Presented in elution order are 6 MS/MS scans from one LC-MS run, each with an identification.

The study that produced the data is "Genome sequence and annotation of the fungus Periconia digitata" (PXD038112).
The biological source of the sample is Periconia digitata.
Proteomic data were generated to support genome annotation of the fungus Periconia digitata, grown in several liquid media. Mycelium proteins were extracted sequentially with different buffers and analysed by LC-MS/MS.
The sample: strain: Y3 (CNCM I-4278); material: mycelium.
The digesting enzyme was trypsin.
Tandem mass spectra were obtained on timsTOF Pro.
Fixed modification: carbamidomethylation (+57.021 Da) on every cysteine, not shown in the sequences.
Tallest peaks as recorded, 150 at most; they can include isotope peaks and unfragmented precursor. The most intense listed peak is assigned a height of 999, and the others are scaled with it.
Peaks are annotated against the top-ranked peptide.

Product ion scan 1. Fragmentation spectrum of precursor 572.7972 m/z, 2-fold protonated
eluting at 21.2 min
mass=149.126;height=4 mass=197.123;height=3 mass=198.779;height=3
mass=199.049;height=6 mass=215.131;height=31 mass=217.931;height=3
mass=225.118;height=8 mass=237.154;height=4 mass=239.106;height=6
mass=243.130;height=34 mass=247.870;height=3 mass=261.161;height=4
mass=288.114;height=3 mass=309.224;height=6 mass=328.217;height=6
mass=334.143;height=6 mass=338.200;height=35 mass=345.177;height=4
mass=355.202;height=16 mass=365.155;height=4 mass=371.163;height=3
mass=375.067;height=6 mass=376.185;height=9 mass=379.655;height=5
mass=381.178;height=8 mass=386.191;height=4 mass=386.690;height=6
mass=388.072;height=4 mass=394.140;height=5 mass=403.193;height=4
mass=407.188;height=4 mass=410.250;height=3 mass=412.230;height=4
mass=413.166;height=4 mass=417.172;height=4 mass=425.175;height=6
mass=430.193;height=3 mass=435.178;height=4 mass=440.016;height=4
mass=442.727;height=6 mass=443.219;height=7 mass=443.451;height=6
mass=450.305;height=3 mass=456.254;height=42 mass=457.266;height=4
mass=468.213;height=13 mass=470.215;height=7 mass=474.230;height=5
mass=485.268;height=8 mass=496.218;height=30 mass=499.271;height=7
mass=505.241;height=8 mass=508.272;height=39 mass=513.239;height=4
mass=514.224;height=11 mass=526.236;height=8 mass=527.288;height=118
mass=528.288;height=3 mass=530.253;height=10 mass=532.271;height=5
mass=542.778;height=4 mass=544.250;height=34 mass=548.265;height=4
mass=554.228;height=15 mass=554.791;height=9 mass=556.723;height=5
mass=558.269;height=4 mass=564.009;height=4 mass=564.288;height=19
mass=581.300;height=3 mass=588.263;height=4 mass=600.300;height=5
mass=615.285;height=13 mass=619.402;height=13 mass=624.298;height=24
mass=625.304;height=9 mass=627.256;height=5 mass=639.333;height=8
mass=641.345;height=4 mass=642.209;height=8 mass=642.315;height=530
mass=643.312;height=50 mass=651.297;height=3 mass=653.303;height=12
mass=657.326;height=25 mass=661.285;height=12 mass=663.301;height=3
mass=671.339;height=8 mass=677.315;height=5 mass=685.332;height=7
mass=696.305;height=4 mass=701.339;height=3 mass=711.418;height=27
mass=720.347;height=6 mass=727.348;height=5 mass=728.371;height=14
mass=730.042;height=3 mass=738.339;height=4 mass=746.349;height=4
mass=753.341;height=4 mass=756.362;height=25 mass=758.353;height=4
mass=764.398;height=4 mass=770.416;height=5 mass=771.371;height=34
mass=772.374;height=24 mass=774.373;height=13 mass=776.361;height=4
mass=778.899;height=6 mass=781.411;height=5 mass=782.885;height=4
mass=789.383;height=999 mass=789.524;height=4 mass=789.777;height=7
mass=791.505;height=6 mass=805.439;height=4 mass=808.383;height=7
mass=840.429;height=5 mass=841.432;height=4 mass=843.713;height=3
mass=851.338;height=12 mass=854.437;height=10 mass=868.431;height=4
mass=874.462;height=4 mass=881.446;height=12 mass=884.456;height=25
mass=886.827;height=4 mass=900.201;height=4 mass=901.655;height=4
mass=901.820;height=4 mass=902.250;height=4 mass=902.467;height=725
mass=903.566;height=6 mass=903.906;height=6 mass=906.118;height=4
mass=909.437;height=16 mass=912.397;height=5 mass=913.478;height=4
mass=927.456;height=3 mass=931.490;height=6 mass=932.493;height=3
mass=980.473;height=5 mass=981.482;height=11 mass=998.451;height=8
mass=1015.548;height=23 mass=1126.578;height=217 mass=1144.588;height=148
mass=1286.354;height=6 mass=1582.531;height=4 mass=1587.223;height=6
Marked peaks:
y3	355.202
y4	456.254
y5	527.288
y6	642.315
y7	789.383
y8	902.467
y9	1015.548
y9²⁺	508.272
b2	243.130
b8	927.456
y6-H2O	624.298
y7-H2O	771.371
y7-H2O²⁺	386.191
y8-H2O	884.456
y8-H2O²⁺	442.727
y8-NH3²⁺	443.219
y9-H2O²⁺	499.271
b2-H2O	225.118
b3-H2O	338.200
b4-H2O	485.268
b5-H2O	600.300
b6-H2O	671.339
b8-H2O	909.437
b9-H2O	980.473
a3	328.217
p-NH3²⁺	564.288
p	1144.588
internal DAT	288.114
internal LFD	376.185
internal DATH	425.175
y5 M+1	528.288
y6-H2O M+1	625.304
y7-H2O M+1	772.374
First choice: ELLFDATHAK
Estimated confidence: almost certain

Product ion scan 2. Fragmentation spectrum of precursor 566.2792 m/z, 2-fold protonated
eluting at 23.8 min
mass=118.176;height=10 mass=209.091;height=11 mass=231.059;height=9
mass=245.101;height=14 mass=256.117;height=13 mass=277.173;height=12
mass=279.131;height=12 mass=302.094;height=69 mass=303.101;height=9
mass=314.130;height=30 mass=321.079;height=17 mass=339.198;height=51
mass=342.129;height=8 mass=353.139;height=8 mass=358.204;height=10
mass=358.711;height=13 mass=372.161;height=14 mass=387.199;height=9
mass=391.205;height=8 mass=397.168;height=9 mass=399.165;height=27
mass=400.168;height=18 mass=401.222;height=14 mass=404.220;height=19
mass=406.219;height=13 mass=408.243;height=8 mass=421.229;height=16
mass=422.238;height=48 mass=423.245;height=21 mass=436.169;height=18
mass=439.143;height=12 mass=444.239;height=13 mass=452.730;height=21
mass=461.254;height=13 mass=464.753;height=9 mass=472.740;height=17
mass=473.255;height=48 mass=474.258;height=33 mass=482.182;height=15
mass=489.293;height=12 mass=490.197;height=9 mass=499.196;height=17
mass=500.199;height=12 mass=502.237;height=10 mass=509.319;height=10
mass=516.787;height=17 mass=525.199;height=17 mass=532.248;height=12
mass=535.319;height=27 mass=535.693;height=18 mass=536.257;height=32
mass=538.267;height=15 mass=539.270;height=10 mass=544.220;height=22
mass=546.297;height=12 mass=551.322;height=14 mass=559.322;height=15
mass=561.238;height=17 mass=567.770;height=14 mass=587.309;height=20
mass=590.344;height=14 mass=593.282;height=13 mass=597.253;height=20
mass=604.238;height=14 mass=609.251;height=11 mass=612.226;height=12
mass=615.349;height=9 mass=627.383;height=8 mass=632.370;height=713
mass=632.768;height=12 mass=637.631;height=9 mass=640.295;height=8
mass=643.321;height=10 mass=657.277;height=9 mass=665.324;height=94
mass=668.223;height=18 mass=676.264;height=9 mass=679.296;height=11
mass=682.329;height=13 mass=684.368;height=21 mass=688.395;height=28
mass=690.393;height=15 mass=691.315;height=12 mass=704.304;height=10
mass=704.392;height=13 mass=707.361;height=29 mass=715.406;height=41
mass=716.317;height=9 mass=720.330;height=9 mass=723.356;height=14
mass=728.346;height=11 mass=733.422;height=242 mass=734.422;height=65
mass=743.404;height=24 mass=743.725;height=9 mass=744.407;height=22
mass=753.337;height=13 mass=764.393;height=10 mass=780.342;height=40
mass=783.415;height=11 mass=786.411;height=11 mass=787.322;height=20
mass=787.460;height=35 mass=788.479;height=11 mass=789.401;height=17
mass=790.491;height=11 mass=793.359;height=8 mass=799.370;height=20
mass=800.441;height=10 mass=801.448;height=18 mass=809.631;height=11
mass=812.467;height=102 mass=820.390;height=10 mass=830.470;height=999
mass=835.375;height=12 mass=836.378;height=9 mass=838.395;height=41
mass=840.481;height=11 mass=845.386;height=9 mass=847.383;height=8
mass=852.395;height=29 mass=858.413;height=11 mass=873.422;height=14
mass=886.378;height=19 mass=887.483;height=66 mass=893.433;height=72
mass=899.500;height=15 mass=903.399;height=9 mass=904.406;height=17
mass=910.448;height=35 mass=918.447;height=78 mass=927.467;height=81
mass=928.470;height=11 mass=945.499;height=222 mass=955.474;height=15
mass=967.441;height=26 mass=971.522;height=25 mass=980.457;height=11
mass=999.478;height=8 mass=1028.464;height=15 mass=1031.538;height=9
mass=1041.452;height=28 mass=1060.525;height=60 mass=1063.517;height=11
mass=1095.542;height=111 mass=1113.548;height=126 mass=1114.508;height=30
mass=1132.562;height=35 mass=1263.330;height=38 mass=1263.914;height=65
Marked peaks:
y3	422.238
y4	535.319
y5	632.370
y6	733.422
y7	830.470
y8	945.499
y8²⁺	473.255
y9	1060.525
b3	302.094
b6	597.253
b8	838.395
y5-NH3	615.349
y6-H2O	715.406
y6-H2O²⁺	358.204
y7-H2O	812.467
b5-H2O	482.182
b8-H2O	820.390
b9-H2O	967.441
internal DD	231.059
internal PLQ	339.198
internal PTPLQF	684.368
y3 M+1	423.245
y6 M+1	734.422
First choice: ADDPTPLQFK
Estimated confidence: almost certain

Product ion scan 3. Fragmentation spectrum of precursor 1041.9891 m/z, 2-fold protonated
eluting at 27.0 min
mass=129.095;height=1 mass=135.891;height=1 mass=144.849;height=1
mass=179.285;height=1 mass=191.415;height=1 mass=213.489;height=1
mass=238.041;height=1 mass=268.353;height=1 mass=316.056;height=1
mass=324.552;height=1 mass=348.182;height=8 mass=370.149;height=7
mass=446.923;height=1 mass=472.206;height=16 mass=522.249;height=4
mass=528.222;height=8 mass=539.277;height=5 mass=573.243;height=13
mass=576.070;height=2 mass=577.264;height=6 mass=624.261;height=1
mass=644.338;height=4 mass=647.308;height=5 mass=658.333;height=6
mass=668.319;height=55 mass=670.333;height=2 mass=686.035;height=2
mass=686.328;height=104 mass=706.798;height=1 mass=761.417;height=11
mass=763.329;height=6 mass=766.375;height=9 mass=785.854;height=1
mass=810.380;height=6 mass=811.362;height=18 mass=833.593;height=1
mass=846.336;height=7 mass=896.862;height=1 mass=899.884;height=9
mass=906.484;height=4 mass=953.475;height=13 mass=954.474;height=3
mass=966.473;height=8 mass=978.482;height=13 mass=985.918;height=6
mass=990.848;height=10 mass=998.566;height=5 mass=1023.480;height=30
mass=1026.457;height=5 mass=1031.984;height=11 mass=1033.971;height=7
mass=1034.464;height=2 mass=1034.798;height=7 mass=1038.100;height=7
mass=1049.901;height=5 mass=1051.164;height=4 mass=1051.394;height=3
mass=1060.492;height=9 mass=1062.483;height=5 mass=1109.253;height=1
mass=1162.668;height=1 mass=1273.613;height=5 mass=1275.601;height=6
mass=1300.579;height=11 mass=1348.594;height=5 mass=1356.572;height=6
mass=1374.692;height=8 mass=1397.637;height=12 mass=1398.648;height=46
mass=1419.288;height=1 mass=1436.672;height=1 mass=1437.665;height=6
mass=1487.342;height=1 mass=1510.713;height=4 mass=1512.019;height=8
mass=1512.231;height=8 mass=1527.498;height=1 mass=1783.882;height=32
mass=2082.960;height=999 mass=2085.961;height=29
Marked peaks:
y3	348.182
y7	647.308
y8	810.380
y10	966.473
y11	1023.480
y13	1300.579
y14	1397.637
y15	1510.713
b5	472.206
b6	573.243
b7	686.328
b10	1060.492
b13	1273.613
b14	1436.672
b7-H2O	668.319
a7	658.333
p	2082.960
First choice: GAVDETLPNYGGVYAGNGSNK
Estimated confidence: highly likely

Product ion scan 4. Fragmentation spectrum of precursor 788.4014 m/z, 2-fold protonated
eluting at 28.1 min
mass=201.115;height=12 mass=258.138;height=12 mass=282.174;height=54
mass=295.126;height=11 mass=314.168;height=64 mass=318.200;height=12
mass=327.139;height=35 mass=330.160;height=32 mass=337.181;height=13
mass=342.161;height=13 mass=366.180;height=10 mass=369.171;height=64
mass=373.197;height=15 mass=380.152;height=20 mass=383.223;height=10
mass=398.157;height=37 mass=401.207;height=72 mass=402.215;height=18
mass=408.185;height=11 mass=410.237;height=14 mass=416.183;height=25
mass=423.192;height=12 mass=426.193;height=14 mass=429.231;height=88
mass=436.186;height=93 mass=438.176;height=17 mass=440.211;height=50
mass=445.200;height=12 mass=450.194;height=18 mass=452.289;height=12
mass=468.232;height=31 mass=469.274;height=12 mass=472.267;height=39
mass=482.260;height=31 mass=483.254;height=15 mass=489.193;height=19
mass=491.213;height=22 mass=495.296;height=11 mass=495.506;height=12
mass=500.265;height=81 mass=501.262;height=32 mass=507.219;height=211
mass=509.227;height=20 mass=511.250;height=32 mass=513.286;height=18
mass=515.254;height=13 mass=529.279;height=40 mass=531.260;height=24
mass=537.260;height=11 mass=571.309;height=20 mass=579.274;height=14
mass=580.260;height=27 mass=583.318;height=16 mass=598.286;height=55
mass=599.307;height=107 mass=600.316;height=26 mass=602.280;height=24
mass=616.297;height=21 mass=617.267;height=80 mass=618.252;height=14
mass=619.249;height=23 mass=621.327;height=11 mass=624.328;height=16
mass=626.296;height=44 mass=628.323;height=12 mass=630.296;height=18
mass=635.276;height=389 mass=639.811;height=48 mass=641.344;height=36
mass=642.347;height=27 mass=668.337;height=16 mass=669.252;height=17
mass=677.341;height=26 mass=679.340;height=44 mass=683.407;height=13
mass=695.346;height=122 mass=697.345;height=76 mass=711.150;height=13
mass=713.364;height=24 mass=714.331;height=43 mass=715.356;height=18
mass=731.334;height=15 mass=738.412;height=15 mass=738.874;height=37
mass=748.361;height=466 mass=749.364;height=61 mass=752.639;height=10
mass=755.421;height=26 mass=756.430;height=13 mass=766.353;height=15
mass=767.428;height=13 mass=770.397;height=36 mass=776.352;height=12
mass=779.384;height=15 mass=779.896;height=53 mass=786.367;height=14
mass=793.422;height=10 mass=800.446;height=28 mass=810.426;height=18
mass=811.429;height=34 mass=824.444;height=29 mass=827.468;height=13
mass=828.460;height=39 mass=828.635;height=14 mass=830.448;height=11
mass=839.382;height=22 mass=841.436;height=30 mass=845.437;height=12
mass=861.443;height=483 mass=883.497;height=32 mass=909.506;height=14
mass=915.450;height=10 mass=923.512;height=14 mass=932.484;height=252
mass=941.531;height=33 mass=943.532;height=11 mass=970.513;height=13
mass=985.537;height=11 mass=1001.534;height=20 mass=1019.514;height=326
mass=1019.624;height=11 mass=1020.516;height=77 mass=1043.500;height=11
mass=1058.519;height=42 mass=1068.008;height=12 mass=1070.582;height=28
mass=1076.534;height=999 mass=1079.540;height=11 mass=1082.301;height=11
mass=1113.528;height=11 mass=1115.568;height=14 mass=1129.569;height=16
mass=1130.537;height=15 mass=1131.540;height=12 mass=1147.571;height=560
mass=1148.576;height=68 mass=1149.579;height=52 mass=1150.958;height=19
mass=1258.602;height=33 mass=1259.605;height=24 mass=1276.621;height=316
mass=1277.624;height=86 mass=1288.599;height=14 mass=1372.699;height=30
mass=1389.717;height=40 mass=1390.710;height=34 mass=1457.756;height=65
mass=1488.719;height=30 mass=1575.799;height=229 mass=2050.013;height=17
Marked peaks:
y3	436.186
y4	507.219
y5	635.276
y6	748.361
y7	861.443
y8	932.484
y9	1019.514
y10	1076.534
y11	1147.571
y12	1276.621
y13	1389.717
y13²⁺	695.346
y14²⁺	738.874
b4	429.231
b5	500.265
b8	715.356
b10	941.531
y5-H2O	617.267
y5-NH3	618.252
y6-NH3	731.334
y8-NH3	915.450
y9-H2O²⁺	501.262
y10-H2O	1058.519
y11-H2O	1129.569
y11-NH3	1130.537
y12-H2O	1258.602
y12-NH3²⁺	630.296
b3-H2O	282.174
b5-H2O	482.260
b8-H2O	697.345
b9-H2O	810.426
b10-H2O	923.512
p-H2O²⁺	779.384
p-NH3²⁺	779.896
p	1575.799
internal IEA	314.168
y6 M+1	749.364
y9 M+1	1020.516
y11-NH3 M+1	1131.540
y11 M+1	1148.576
y11 M+2	1149.579
y12-H2O M+1	1259.605
y12 M+1	1277.624
y13 M+1	1390.710
First choice: VSIEAGSALIQACEK
Estimated confidence: almost certain

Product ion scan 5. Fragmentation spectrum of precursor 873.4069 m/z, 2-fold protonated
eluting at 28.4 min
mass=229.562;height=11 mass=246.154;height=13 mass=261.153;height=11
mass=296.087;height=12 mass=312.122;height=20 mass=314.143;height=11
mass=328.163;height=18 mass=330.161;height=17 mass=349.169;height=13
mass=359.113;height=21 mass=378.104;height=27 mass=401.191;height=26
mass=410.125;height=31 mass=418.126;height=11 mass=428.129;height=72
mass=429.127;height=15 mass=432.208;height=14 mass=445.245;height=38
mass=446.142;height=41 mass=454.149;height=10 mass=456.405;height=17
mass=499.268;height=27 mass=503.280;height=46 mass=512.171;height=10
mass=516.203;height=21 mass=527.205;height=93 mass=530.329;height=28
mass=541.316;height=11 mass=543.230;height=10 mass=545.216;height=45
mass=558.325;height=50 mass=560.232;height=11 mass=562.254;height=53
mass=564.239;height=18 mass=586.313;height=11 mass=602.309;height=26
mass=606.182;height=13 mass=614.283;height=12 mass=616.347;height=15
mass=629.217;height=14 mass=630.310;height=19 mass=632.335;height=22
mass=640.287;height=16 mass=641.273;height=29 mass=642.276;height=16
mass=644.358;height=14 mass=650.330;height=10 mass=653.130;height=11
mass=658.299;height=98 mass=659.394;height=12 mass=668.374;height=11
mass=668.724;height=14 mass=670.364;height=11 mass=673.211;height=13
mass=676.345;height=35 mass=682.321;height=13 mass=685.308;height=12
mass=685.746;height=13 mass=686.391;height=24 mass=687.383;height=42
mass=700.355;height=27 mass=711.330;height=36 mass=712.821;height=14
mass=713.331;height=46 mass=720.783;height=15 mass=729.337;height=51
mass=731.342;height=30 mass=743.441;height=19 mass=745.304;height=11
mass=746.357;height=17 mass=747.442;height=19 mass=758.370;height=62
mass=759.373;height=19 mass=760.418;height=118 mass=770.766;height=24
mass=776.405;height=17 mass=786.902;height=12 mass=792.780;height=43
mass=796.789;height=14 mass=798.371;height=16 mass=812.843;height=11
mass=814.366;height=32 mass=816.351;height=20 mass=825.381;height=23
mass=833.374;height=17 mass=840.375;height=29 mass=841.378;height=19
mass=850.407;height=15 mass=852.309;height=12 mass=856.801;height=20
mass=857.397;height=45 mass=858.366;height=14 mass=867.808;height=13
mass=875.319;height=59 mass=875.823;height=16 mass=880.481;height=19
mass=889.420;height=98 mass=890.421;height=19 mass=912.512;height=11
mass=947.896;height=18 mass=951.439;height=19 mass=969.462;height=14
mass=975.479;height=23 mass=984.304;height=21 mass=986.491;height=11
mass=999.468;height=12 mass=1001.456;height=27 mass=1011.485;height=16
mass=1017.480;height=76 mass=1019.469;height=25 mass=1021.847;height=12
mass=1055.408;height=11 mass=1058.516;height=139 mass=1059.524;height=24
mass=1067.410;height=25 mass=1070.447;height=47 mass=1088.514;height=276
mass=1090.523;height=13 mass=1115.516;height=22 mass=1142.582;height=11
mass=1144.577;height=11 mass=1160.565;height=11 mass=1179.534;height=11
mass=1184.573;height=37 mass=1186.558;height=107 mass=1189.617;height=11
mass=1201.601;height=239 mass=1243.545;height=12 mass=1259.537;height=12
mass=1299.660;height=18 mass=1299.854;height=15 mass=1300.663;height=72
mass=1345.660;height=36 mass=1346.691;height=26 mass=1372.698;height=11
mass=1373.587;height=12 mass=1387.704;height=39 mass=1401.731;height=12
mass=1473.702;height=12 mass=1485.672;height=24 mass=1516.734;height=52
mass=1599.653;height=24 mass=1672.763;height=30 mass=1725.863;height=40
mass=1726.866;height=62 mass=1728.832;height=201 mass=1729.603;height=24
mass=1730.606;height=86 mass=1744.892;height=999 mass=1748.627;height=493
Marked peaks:
y2	261.153
y4	503.280
y7	889.420
y8	1017.480
y9	1088.514
y10	1201.601
y11	1300.663
y12	1387.704
y13	1516.734
b3	359.113
b4	446.142
b5	545.216
b6	658.299
b7	729.337
b8	857.397
b11	1243.545
b13	1485.672
y8-H2O	999.468
y10-NH3	1184.573
b4-NH3	429.127
b5-H2O	527.205
b6-H2O	640.287
b6-NH3	641.273
b7-H2O	711.330
b8-NH3	840.375
a6	630.310
b6-NH3 M+1	642.276
b8-NH3 M+1	841.378
y7 M+1	890.421
First choice: DNESVLAQEEQELNK
Estimated confidence: almost certain

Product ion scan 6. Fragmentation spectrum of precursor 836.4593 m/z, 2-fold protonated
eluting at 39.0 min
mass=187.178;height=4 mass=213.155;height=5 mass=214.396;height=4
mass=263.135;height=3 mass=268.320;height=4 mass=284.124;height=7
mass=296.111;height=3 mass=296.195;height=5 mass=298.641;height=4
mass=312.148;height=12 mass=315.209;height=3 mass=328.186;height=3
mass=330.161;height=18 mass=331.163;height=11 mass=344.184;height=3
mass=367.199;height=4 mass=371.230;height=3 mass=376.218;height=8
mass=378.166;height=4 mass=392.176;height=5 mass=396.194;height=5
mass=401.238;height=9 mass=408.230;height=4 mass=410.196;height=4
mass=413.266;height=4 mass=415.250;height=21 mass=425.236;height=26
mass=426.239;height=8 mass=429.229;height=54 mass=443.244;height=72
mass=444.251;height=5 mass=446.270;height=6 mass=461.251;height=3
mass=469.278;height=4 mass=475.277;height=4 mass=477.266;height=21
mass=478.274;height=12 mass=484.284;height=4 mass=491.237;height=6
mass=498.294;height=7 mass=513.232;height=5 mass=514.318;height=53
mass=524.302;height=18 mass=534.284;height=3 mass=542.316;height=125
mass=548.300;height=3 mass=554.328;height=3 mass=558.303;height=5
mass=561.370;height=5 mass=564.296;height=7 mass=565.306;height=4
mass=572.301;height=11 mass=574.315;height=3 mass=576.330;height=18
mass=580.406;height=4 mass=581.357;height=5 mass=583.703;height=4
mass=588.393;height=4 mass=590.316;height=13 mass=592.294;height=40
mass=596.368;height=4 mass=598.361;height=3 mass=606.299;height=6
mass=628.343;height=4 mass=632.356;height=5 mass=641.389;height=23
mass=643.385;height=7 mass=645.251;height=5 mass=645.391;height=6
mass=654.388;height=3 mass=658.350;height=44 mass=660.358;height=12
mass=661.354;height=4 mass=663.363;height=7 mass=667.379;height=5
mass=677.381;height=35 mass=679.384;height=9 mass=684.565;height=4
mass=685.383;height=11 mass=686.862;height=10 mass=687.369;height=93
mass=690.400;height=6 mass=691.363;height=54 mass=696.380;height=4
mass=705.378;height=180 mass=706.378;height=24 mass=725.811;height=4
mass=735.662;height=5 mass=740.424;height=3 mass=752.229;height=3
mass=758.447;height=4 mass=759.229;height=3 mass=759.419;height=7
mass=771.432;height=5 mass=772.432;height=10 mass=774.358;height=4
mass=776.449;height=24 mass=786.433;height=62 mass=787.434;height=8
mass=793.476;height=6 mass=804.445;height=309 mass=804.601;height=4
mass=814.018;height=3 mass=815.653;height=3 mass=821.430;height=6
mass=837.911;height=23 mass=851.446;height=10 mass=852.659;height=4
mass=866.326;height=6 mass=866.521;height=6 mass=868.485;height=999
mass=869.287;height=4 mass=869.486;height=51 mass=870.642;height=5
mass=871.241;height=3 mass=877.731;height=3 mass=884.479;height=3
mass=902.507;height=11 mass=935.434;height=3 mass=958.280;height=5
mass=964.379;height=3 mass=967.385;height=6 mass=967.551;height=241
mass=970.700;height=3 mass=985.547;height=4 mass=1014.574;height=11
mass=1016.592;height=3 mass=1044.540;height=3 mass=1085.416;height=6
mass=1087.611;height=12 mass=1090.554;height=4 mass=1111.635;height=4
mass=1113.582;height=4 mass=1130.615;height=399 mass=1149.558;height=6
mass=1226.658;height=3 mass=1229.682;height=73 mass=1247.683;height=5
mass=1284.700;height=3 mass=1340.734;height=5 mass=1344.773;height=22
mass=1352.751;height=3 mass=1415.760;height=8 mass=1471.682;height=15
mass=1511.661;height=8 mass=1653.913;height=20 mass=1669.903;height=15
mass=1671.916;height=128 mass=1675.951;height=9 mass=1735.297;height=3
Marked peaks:
y4	446.270
y6	658.350
y7	771.432
y8	868.485
y9	967.551
y9²⁺	484.284
y10	1130.615
y11	1229.682
b3	330.161
b4	443.244
b5	542.316
b6	705.378
b7	804.445
b9	1014.574
b10	1111.635
b11	1226.658
y9-H2O²⁺	475.277
y10-NH3	1113.582
b4-H2O	425.236
b5-H2O	524.302
b6-H2O	687.369
b7-H2O	786.433
a4	415.250
a5	514.318
a6	677.381
a7	776.449
p	1671.916
internal VY	263.135
internal LVY	376.218
internal DTLV	429.229
internal TLVY	477.266
b4-H2O M+1	426.239
b4 M+1	444.251
internal TLVY M+1	478.274
b6 M+1	706.378
b7-H2O M+1	787.434
y8 M+1	869.486
First choice: LDTLVYVPLPDLASR
Estimated confidence: highly likely